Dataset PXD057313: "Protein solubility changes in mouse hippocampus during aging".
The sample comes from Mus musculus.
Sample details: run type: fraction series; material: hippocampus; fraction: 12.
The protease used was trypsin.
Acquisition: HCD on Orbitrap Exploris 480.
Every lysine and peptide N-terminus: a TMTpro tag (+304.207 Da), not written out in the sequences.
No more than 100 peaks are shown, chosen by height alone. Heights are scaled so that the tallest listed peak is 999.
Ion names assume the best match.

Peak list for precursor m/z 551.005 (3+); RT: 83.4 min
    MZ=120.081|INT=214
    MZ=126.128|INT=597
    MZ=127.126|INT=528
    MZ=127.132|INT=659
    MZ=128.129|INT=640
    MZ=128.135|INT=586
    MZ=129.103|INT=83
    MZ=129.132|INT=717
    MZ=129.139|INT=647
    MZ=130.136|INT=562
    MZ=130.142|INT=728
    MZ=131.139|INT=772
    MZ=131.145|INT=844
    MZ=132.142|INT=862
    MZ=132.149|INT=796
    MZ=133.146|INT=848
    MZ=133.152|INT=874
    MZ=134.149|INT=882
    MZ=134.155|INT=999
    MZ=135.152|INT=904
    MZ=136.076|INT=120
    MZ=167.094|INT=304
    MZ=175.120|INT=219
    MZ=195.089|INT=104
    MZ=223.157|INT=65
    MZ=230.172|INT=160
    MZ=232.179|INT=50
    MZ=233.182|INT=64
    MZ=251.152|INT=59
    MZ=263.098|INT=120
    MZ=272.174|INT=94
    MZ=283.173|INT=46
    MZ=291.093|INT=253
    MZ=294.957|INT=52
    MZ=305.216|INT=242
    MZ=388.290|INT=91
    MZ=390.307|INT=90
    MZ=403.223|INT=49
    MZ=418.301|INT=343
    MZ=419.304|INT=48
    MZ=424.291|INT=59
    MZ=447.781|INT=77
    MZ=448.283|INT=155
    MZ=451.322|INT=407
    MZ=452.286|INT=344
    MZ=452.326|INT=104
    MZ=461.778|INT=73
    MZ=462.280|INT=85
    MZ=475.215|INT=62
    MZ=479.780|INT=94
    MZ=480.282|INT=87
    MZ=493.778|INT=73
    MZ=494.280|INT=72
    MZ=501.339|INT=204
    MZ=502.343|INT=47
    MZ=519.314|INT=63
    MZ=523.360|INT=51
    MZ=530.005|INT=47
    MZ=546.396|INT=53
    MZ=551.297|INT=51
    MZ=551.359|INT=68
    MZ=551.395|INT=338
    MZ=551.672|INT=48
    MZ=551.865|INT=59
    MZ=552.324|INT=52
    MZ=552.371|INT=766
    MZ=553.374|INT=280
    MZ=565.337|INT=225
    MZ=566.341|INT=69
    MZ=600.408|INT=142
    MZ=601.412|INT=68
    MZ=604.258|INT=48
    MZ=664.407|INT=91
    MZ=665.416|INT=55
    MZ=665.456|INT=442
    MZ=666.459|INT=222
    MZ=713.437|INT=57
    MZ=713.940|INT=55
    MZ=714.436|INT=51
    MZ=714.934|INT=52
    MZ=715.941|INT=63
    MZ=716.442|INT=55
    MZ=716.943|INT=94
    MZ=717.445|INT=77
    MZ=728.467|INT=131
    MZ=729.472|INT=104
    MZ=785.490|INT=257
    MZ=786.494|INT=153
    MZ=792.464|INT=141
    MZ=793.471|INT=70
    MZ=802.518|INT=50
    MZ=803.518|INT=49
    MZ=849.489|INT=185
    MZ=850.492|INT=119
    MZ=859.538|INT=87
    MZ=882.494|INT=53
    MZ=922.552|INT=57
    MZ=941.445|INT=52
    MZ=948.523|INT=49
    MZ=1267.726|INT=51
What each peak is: 451.322 -> y1 | 665.456 -> y3 | 802.518 -> y4 | 859.538 -> y5 | 418.301 -> b1 | 565.337 -> b2 | 664.407 -> b3 | 792.464 -> b4 | 849.489 -> b5 | 493.778 -> b6^2 | 785.490 -> y4-17 | 501.339 -> b2-64 | 600.408 -> b3-64 | 728.467 -> b4-64 | 922.552 -> b6-64 | 390.307 -> a1 | 305.216 -> intact tag | 126.128 -> reporter ion | 127.126 -> reporter ion | 127.132 -> reporter ion | 128.129 -> reporter ion | 128.135 -> reporter ion | 129.132 -> reporter ion | 129.139 -> reporter ion | 130.136 -> reporter ion | 130.142 -> reporter ion | 131.139 -> reporter ion | 131.145 -> reporter ion | 132.142 -> reporter ion | 132.149 -> reporter ion | 133.146 -> reporter ion | 133.152 -> reporter ion | 134.149 -> reporter ion | 134.155 -> reporter ion | 135.152 -> reporter ion | 419.304 -> b1 isotope | 452.326 -> y1 isotope | 494.280 -> b6^2 isotope | 502.343 -> b2-64 isotope | 566.341 -> b2 isotope | 601.412 -> b3-64 isotope | 665.416 -> b3 isotope | 666.459 -> y3 isotope | 729.472 -> b4-64 isotope | 786.494 -> y4-17 isotope | 793.471 -> b4 isotope | 803.518 -> y4 isotope | 850.492 -> b5 isotope
Call: LM[+15.9949]VQGHLTK [very strong, 99%]
Elemental formula: C61[13C]14H129N15[15N]4O19S; Matched intensity: 75%; Bonds covered: 7 of 8; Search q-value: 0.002; From protein: Sarcolemmal membrane-associated protein (Slmap, Q3URD3); Location: 436-444; Species: Mus musculus